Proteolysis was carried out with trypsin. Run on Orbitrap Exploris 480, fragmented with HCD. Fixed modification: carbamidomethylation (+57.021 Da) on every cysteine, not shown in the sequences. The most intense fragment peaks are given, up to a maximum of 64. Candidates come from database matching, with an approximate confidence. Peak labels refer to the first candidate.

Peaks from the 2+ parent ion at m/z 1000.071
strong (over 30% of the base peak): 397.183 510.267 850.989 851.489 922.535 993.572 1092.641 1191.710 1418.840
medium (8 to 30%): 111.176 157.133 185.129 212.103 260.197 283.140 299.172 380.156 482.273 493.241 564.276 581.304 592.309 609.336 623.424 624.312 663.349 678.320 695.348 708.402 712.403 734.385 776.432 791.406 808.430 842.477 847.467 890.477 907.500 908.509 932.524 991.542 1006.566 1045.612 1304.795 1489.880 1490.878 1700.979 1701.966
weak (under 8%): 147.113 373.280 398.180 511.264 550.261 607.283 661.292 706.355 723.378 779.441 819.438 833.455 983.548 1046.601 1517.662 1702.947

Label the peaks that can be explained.
147.11: y1 +K | 260.20: y2 +L | 373.28: y3 +I | 623.42: y5 +HL | 922.54: y8 +PSD | 993.57: y9 +A | 1092.64: y10 +V | 1191.71: y11 +V | 1304.80: y12 +I | 1418.84: y13 +N | 1489.88: y14 +A | 1700.98: y16 +PN | 850.99: y16++ | 185.13: b2 +AL | 299.17: b3 +N | 510.27: b5 +PN | 581.30: b6 +A | 695.35: b7 +N | 808.43: b8 +I | 907.50: b9 +V | 1006.57: b10 +V | 842.48: y16-NH3++ | 493.24: b5-NH3 | 564.28: b6-NH3 | 678.32: b7-NH3 | 791.41: b8-NH3 | 890.48: b9-NH3 | 157.13: a2 | 482.27: a5 | 212.10: internal-NP | 283.14: internal-PNA | 397.18: internal-NPNA | 550.26: internal-PSDHL | 609.34: internal-PNANIV | 663.35: internal-PSDHLI | 851.49: y16++ iso1 | 1490.88: y14 iso1

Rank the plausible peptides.
ALNPNANIVVAPSDHLILK (prob. 99%)

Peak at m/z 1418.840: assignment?
The peak at m/z 1418.840 is assigned to y13, which represents the last 13 residues (NIVVAPSDHLILK), charge 1+.

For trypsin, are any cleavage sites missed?
Zero.

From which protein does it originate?
mannose-1-phosphate guanylyltransferase (BT_2781, Q8A423, Bacteroides thetaiotaomicron), residues 104 to 122; number of other genes with the same peptide: 10.

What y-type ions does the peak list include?
y1, y2, y3, y5, y8, y9, y10, y11, y12, y13, y14 and y16.